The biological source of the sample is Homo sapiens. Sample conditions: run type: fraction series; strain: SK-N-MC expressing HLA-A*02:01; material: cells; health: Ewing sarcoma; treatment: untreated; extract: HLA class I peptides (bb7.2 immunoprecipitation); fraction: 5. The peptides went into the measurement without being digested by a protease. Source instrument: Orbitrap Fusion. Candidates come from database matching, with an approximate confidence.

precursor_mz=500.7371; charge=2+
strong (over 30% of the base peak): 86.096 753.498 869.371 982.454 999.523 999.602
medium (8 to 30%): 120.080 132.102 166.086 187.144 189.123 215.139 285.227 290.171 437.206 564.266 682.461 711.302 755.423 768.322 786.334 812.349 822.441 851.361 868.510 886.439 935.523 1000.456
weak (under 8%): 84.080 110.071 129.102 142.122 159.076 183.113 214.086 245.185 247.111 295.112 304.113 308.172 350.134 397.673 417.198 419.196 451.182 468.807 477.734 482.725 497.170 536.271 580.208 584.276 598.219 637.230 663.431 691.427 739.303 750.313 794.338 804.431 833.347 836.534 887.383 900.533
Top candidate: ITSDFM(ox)TGI
ID confidence: 99%
Modifications: oxidation on M6 | Molecular formula: C43H69N9O16S | Calculated mass: 999.4583 Da | Error: +1.3 ppm | Explained intensity: 42% | Bonds covered: 7 of 8 | Organism: Homo sapiens
Assignments:
86.096  immonium L/I
120.080  immonium F
132.102  y1
187.144  a2
189.123  y2
215.139  b2
290.171  y3
304.113  int(TSD)
350.134  int(SDF)
417.198  b4
419.196  y4-H2O
437.206  y4
451.182  int(TSDF)
497.170  int(SDFM(ox))
536.271  a5
564.266  b5
584.276  y5
711.302  b6
768.322  y7-H2O
786.334  y7
794.338  b7-H2O
812.349  b7
851.361  b8-H2O
869.371  b8
887.383  y8
Apparently also in the isolation window: VM(ox)APRALLL (2+, m/z 500.31): y2 245.185, b2 247.111, y6 682.461, y7 753.498, b7 755.423, b8 868.510, y8 900.533